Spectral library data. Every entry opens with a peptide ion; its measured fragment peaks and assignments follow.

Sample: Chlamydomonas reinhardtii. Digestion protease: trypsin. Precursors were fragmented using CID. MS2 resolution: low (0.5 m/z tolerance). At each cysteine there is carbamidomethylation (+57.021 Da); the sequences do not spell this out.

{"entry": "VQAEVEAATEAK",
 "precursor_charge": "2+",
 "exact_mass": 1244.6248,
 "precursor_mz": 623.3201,
 "mz": [211.24,228.17,299.20,392.20,428.23,430.27,448.20,467.25,468.27,478.27,486.81,510.30,519.31,527.32,528.31,537.26,550.99,555.27,556.28,564.55,570.85,573.97,575.12,580.38,583.51,584.42,589.29,590.33,591.48,592.48,593.39,595.40,601.39,605.56,606.43,607.36,609.45,612.09,614.53,615.35,656.33,691.32,719.37,720.34,727.32,745.45,768.38,769.34,798.41,818.44,819.42,844.56,883.39,884.51,947.54,948.51,972.65,1002.59,1018.52,1019.50,1020.51,1030.44,1031.44,1032.47],
 "intensity": [376,1462,760,508,930,477,1077,464,553,695,506,401,732,1224,457,389,422,1666,421,753,381,1461,583,554,482,412,570,1387,1089,402,484,381,517,2365,2389,783,433,383,4202,1514,661,471,2681,760,542,731,1333,388,687,2258,855,1122,1182,505,2056,1032,1875,439,10000,4387,1096,3103,1199,538],
 "annotation": ["b2-NH3","b2","b3","","b4","y4-H2O","y4","","","","","b5-NH3","y5","b5","b5 iso1","","","","","","","y11++","","","","","","y6","","","","","","","","","","","prec-H2O++","","b6","","y7","y7 iso1","b7","","","","b8","y8","y8 iso1","","","","y9","y9 iso1","","","y10","y10 iso1","","","",""]}
Match probability: 0.99

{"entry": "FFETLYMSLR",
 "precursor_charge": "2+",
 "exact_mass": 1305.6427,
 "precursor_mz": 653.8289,
 "mz": [267.56,288.59,295.53,341.52,375.61,424.59,439.51,506.68,507.71,521.64,523.38,524.55,525.53,526.55,538.59,539.64,540.57,541.55,552.50,553.57,554.56,555.55,568.53,576.64,591.61,592.52,600.54,608.48,609.53,610.55,611.64,618.35,620.50,621.55,625.48,626.61,635.52,636.51,637.48,638.46,639.53,641.82,642.64,644.83,669.47,670.44,678.50,679.57,712.74,782.54,783.53,801.49,802.48,863.86,864.61,865.64,866.74,870.60,883.47,884.49,932.46,994.58,1012.54,1013.50],
 "intensity": [1980,687,1896,862,2253,1443,1039,3818,994,807,3486,1244,1337,840,1020,1312,1088,2126,2341,894,1234,660,696,842,1163,1005,986,1377,1171,1533,980,924,3157,1014,1180,1836,2683,7773,1898,3521,1260,825,659,1247,10000,2505,1300,1697,801,2275,1561,1870,714,1688,1278,791,992,731,3699,1560,1111,1218,5796,2756],
 "annotation": ["","y2","","","","","","y4 or y8++","","","","","b4","","","","","","","","","","","","","","","","","","","","b5-H2O","b5-H2O iso1","","","","","","b5","b5 iso1","","","prec-H2O++","y5","y5 iso1","","","","y6","","b6","b6 iso1","","","","","","y7","y7 iso1","b7","y8-H2O","y8","y8 iso1"]}
Match probability: 0.99

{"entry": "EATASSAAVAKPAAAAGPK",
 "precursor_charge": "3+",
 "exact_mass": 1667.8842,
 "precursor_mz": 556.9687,
 "mz": [266.17,284.17,309.20,327.21,337.17,341.88,355.19,356.21,405.99,424.25,441.37,442.22,443.23,476.39,484.49,485.54,490.57,494.44,511.28,514.30,526.50,528.38,533.09,539.15,545.21,547.50,582.25,585.22,600.37,605.59,615.32,630.81,631.41,640.09,649.11,671.32,682.39,683.33,684.57,735.10,735.99,770.43,771.38,823.37,841.39,842.44,969.46],
 "intensity": [144,582,253,317,655,1093,833,120,445,566,422,792,169,339,664,1461,2073,135,148,108,505,112,167,2607,10000,119,167,113,104,4509,178,370,358,248,9019,190,2109,785,2303,1688,165,399,133,108,466,221,129],
 "annotation": ["","","","","","y8++","b4-H2O or y4-NH3","","y9++","","y10++","b5-H2O","","","","b11-H2O++","y17+++ or y11++","","","","y12++","","","","","","","","","y14++","","","","","y15++","","y8","y8 iso1","y16++","y17++","","","","","b10-H2O","b10-H2O iso1",""]}
Match probability: 0.99

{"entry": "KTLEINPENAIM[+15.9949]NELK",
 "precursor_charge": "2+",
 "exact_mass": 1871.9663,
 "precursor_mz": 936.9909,
 "mz": [585.33,586.33,635.36,650.29,664.43,682.37,699.32,722.31,763.45,764.34,765.27,790.42,804.42,805.38,807.56,821.27,822.30,834.50,835.38,836.28,851.35,855.49,864.30,884.51,885.56,886.65,887.75,888.51,892.41,893.38,895.78,896.60,901.40,902.58,905.20,909.64,916.33,918.44,919.32,920.32,925.51,927.71,928.58,973.48,1077.69,1110.66,1111.71,1114.60,1136.56,1157.63,1164.15,1174.64,1175.60,1223.66,1224.61,1225.68,1271.73,1288.68,1289.62,1401.73,1402.75,1530.75,1613.79,1614.86],
 "intensity": [991,427,335,420,344,1050,1201,453,442,1116,409,385,749,463,671,410,494,359,602,398,639,440,580,662,404,369,807,428,479,437,339,1172,416,461,10000,380,414,1218,2744,1647,590,1296,524,514,403,1582,652,1083,518,501,697,5063,1594,707,1223,383,336,2710,1371,1146,486,357,416,375],
 "annotation": ["b5","b5 iso1","","y5","","b6-NH3","b6","","y6","","","","","","","","","y7","","","","","","","","","","","","","","","","","","","","","","","b8","","","","y9","b10","b10 iso1","","","y10-NH3","","y10","y10 iso1","b11","","","","y11","y11 iso1","y12","y12 iso1","y13","b14","b14 iso1"]}
Match probability: 0.99